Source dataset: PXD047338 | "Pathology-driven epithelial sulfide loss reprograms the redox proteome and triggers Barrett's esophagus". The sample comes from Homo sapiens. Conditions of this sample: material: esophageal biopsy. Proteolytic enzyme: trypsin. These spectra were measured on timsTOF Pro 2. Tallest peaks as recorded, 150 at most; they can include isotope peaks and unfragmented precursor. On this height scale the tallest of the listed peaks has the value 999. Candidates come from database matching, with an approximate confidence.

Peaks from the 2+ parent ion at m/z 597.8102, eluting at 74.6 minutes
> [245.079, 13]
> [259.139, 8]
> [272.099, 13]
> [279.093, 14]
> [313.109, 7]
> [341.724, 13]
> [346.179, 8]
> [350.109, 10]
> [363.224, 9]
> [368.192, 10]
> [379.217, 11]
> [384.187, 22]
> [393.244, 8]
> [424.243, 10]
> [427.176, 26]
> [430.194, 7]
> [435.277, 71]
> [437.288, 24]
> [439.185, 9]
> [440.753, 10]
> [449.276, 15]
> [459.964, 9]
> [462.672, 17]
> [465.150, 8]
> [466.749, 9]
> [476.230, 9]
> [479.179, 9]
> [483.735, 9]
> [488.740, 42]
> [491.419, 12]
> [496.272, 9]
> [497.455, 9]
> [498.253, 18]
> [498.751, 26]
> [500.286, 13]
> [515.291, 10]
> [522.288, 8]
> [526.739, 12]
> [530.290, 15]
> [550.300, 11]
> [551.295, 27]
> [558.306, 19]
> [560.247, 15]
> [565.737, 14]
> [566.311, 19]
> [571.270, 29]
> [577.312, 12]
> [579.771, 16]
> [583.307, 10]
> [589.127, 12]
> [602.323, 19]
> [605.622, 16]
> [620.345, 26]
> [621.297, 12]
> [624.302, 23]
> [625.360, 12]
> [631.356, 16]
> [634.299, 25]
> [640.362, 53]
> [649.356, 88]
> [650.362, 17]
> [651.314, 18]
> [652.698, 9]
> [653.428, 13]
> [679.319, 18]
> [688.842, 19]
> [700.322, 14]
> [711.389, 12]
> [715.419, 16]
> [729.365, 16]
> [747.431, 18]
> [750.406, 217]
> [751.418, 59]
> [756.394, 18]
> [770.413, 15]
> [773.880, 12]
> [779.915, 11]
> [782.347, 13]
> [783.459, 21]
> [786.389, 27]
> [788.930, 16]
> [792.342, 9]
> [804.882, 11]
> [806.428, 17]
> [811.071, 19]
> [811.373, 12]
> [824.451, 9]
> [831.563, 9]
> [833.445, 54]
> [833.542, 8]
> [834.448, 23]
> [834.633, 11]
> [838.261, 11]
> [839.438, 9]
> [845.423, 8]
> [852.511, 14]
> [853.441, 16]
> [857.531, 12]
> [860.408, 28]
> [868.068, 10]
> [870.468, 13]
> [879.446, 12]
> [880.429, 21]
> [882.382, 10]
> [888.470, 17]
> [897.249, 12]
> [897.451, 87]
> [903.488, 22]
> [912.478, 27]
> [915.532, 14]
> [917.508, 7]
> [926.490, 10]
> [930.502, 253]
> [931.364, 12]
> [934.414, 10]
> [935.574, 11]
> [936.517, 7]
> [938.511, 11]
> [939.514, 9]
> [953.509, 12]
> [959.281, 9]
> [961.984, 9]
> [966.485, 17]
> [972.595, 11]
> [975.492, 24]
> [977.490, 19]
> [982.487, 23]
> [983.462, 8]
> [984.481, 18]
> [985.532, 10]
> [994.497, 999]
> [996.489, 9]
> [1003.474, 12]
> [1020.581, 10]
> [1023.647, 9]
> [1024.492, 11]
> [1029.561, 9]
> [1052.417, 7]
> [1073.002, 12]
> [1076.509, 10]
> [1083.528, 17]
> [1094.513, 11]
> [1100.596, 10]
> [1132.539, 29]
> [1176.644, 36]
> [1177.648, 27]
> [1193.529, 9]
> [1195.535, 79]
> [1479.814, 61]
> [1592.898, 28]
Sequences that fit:
* SIPM[Oxidation]TVDFIR 0.99
Molecular formula: C53H87N13O16S
Precursor error: -4.7 ppm
Intensity explained: 48%
Protein: Hypoxanthine-guanine phosphoribosyltransferase (HPRT1, P00492)
Taxon: Homo sapiens
Observed mass: 1193.606 Da
Order not fixed by the main ion series: S1-I2, F8-R10
Matched peaks: 435.28 = y(3) +FIR, 550.30 = y(4) +D, 649.36 = y(5) +V, 750.41 = y(6) +T, 897.45 = y(7) +M[Oxidation], 994.50 = y(8) +P, 631.36 = y(5)-H2O, 833.45 = y(7)-CH4SO, 879.45 = y(7)-H2O, 880.43 = y(7)-NH3, 930.50 = y(8)-CH4SO, 977.49 = y(8)-NH3, 488.74 = y(8)-H2O++, 650.36 = y(5) M+1, 834.45 = y(7)-CH4SO M+1